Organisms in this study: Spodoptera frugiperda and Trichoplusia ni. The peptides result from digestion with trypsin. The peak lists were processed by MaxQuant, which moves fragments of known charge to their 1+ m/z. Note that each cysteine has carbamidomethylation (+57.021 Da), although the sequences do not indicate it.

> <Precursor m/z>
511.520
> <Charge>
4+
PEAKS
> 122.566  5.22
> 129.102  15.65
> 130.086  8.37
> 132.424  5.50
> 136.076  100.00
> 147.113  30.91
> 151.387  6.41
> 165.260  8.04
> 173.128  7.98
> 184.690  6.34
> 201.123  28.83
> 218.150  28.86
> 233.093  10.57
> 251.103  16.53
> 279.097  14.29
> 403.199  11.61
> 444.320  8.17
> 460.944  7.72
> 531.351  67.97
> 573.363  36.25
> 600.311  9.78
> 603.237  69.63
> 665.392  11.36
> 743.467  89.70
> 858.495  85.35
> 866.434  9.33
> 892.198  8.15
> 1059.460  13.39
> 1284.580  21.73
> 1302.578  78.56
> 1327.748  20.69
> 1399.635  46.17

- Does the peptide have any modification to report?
  None.

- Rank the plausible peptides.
  DRDDTIDDLKDPISLIAK (prob. 99%)

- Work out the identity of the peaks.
  147.11 = y1; 218.15 = y2; 444.32 = y4; 531.35 = y5; 1327.75 = y12; 603.24 = b5; 1059.46 = b9; 1302.58 = b11; 1399.64 = b12; 129.10 = y1-H2O; 130.09 = y1-NH3; 201.12 = y2-NH3; 1284.58 = b11-H2O

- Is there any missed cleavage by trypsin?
  Yes, 2; the enzyme did not cut after R2 and K10.